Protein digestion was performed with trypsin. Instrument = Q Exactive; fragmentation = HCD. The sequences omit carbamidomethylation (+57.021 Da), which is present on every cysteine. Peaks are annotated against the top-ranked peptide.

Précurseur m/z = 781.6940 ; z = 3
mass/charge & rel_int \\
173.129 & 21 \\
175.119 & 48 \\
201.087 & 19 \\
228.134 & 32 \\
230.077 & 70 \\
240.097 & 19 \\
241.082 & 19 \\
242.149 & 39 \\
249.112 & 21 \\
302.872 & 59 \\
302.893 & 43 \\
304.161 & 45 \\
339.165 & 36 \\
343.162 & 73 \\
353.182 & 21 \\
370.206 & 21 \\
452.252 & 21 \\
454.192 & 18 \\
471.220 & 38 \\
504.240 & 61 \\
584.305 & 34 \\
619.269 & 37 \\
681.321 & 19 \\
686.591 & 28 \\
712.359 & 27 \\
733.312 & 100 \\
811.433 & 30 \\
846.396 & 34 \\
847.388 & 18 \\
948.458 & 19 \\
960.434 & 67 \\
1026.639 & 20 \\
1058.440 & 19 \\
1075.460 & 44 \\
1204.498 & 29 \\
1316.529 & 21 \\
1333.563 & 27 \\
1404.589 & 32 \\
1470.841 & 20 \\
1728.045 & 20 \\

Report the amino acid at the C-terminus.
The residue is arginine (R).

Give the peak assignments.
733.312 → y6
343.162 → b3
230.077 → b2
960.434 → y8
504.240 → y4
175.119 → y1
304.161 → y2
1075.460 → y9
242.149 → int(LQ)
471.220 → b4
619.269 → y5
584.305 → b5
846.396 → y7
228.134 → int(QV)
1404.589 → y12
811.433 → b7
1204.498 → y10
1333.563 → y11
712.359 → b6
370.206 → int(QLQ)
1316.529 → y11-NH3
1058.440 → y9-NH3
201.087 → int(AE)
454.192 → b4-NH3

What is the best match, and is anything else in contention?
- NDLQLQVQAEQ[+0.9840]DNLNDAEER | 98%

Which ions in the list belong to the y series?
y1, y2, y4, y5, y6, y7, y8, y9, y10, y11 and y12.

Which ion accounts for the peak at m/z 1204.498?
The peak at m/z 1204.498 comes from y10, that is, the last 10 residues (QDNLNDAEER), charge 1+.

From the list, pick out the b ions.
b2, b3, b4, b5, b6 and b7.

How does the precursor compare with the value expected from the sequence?
Expected m/z 781.6947; deviation -0.9 ppm.